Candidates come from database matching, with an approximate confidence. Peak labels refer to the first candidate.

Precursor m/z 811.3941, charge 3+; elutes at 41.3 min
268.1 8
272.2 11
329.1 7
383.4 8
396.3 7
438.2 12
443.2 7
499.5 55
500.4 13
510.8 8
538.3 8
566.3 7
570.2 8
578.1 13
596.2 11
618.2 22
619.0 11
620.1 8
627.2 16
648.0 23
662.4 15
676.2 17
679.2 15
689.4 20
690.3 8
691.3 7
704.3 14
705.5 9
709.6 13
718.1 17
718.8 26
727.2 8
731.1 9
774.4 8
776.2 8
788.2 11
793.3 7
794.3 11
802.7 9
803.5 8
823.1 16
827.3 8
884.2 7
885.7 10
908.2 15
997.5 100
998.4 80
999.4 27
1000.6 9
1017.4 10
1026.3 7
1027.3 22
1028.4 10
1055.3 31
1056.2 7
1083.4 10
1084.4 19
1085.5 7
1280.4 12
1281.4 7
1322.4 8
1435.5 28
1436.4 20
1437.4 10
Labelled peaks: no assignments
Peptide candidates: not identified
Precursor neutral mass: 2431.160 Da

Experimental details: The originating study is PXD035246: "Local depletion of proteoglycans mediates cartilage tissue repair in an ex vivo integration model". The sample derives from Sus scrofa domesticus. Explants homogenized in Tris with inhibitors, reduced with DTT, alkylated with iodoacetamide, GuHCl resuspension, trypsin digestion, C18 SPE; nanoLC on 50 cm EASY-Spray C18, 60 min gradient, Orbitrap Fusion Lumos DDA with CID ion-trap MS2. Experimental condition: material: articular cartilage explant; medium: SILAC DMEM with 10% dialyzed FBS, heavy arginine and lysine. The protein sample was treated with trypsin for digestion. Fragmentation by HCD; spectra measured on Orbitrap Fusion Lumos. The fragment scans are low resolution (about ±0.5 m/z).